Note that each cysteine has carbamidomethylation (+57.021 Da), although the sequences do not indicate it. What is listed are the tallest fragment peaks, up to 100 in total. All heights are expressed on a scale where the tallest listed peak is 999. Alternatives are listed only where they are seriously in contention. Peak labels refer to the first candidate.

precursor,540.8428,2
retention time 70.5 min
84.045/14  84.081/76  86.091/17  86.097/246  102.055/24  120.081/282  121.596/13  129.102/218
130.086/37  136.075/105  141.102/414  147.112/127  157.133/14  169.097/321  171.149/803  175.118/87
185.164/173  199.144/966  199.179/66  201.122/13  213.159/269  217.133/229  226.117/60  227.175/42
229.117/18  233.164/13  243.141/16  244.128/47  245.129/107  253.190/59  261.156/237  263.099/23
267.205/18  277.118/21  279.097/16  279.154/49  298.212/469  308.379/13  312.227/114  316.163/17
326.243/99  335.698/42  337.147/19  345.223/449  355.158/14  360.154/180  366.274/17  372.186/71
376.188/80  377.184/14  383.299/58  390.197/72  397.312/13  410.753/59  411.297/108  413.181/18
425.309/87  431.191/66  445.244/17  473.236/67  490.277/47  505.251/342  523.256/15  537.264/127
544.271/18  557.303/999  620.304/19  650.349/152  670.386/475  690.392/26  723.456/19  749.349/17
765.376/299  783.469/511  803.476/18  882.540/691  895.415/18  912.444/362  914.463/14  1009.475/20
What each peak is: y1 +R at 175.118 | y3 +GI at 345.223 | y5 +PD at 557.303 | y5²⁺ at 279.154 | y6 +L at 670.386 | y6²⁺ at 335.698 | y7 +L at 783.469 | y8 +V at 882.540 | b2 +VV at 199.144 | b3 +V at 298.212 | b4 +L at 411.297 | a2 at 171.149 | a4 at 383.299 | internal VL-CO at 185.164 | internal LL-CO at 199.179 | internal VL at 213.159 | internal LL at 227.175 | internal VVL at 312.227 | internal VLL at 326.243 | internal VVLL at 425.309 | Imm-L/I at 86.097
Matches:
#1 VVVLLPDGIR - 0.99
Chemical formula: C50H89N13O13 | Theoretical neutral mass: 1079.6703 Da | Explained intensity: 59% | Bonds covered: 6 of 9 | Protein: Cystathionine beta-synthase (100115316, A0A7M7GAW2) | Order taken from the database: P6-D7, G8-I9
Another precursor seems to contribute: APFDLFENK [z=2] - y1 at 147.112 | b2 at 169.097 | y2 at 261.156 | b3 at 316.163 | y3 at 390.197 | b4 at 431.191 | y4 at 537.264 | b5 at 544.271 | y5 at 650.349 | y6 at 765.376 | y7 at 912.444

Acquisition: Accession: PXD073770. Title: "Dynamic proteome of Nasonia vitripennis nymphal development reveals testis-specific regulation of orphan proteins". Derived from Nasonia vitripennis. The peptides result from digestion with trypsin. The spectra were recorded on Q Exactive HF.